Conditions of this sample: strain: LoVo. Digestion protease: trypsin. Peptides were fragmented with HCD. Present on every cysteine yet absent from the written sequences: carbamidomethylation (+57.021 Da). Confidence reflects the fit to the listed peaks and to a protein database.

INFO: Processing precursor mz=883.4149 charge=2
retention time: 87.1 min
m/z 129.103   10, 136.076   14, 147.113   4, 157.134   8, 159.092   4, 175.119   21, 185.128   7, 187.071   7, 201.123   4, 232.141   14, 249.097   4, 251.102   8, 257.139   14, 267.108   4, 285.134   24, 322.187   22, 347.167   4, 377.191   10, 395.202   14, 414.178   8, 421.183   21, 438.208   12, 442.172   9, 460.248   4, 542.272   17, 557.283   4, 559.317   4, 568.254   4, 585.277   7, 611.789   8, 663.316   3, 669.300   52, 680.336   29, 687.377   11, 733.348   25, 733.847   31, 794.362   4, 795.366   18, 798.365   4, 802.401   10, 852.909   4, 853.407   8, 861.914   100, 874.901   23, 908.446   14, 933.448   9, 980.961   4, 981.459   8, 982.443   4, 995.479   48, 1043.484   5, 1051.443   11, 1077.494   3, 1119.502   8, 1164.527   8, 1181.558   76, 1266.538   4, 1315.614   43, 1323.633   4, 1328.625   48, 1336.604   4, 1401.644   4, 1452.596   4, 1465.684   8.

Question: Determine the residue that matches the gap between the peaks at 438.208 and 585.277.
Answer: With a residue mass of 147.068, phenylalanine (F) matches the gap of 147.069.

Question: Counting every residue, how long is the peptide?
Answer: 13 amino acid residues.

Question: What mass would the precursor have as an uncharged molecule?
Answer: (m/z − 1.00728) × 2 = 1764.815 Da.

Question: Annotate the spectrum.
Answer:
y1: 175.119
y2: 322.187
y5: 680.336
y6: 795.366
y7: 908.446
y8: 995.479
y9: 1181.558
y10: 1328.625
y11: 1465.684
y11++: 733.348
b3: 438.208
b4: 585.277
b10: 1315.614
y5-NH3: 663.316
y9-NH3: 1164.527
b3-NH3: 421.183
b4-NH3: 568.254
a4: 557.283
prec-NH3++: 874.901
internal SI: 201.123
internal EH-H2O: 249.097
internal HF-CO: 257.139
internal EH: 267.108
internal HF: 285.134
internal EHF: 414.178
imm W: 159.092
y11++ isotope: 733.847

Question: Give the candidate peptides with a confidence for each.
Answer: [+43.0058]-KEHFWSIDQTEFR
Assignment confidence: 90%